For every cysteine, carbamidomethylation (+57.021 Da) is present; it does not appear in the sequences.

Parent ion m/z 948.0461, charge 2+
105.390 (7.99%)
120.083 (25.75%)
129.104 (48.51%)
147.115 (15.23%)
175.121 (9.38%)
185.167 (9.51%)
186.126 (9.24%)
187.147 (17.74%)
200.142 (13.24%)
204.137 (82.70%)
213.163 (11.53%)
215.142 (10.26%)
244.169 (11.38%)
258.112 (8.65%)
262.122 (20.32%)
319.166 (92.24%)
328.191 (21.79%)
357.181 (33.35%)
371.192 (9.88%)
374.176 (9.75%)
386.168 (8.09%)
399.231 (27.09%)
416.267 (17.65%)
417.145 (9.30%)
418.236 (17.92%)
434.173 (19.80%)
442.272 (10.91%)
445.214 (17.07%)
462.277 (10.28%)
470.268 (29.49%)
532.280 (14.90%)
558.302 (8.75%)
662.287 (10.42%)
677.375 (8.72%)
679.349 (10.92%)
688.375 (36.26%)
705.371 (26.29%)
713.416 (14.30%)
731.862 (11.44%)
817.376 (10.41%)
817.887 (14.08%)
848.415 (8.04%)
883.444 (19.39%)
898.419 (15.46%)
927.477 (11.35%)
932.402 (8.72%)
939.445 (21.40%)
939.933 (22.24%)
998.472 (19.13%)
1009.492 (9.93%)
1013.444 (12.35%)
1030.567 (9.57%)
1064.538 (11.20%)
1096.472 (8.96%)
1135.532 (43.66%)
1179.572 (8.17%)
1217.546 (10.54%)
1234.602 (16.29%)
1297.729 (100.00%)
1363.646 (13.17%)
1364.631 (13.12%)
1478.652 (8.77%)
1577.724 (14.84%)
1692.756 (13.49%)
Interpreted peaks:
  175.12 y1 +R
  416.27 y4 +AVA
  1030.57 y10
  1297.73 y13 +PGI
  713.42 y14²⁺ +K
  213.16 b2 +VI
  328.19 b3 +D
  399.23 b4 +A
  470.27 b5 +A
  185.17 a2
  442.27 a5
  258.11 internal DAA
  357.18 internal DAVA
Rank 1: VIDAAKPGISGIELDAVAR
Reliability: fairly high, 90%
Modifications: none | Error: +13.3 ppm | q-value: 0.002 | Source protein: Xaa-Pro peptidase family protein (RAK27_06660, A0AAW9JXH0) | Location: 253-271 | Protein's organism: Carnobacterium maltaromaticum | Measured neutral mass: 1894.078 Da | Order not fixed by the main ion series: V1-I2, P7-I9, S10-D15, A16-A18

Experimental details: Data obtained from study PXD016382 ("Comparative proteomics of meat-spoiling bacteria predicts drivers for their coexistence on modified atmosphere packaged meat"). The sample: material: bacterial cells; medium: meat simulation medium; time: exponential growth phase. Digestion enzyme: trypsin. How were the spectra acquired? On Q Exactive HF-X, using HCD.